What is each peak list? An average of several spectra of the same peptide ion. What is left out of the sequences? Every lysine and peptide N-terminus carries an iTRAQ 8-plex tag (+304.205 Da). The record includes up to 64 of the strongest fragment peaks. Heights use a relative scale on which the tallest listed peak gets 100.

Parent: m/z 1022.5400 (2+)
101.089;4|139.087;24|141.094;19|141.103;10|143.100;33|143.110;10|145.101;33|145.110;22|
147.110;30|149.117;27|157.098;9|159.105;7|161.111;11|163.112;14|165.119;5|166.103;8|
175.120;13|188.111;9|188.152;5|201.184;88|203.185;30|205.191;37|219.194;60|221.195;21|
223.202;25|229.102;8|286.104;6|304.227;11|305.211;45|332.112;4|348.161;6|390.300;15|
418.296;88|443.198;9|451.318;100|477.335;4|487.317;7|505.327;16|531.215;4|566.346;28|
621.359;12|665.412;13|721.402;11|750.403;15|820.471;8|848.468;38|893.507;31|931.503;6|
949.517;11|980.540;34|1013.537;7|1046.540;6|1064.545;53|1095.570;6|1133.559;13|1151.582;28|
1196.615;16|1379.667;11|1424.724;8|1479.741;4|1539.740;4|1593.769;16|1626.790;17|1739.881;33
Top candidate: LSDEVTDSPMVDK (firm)
Formula: C73[13C]14H146N20[15N]2O31S
Calculated monoisotopic mass: 2043.0655 Da
Explained intensity: 50%
Backbone bonds with an ion: 10 of 12
Residues the ladder does not order: E4-V5, P9-M10
Explained peaks: y1+ = 451.318 | y2+ = 566.346 | y3+ = 665.412 | y5+ = 893.507 | y6+ = 980.540 | y7+ = 1095.570 | y8+ = 1196.615 | y10+ = 1424.724 | y11+ = 1539.740 | y12+ = 1626.790 | b1+ = 418.296 | b2+ = 505.327 | b5+ = 848.468 | b6+ = 949.517 | b7+ = 1064.545 | b8+ = 1151.582 | b10+ = 1379.667 | b12+ = 1593.769 | b2-H2O+ = 487.317 | b6-H2O+ = 931.503 | b7-H2O+ = 1046.540 | b8-H2O+ = 1133.559 | a1+ = 390.300 | a2+ = 477.335 | a5+ = 820.471 | p-H2O++ = 1013.537 | int. PM = 229.102 | int. SDE = 332.112 | int. PMVD = 443.198 | whole tag = 305.211

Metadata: The material is from Escherichia coli. Fragmented by HCD.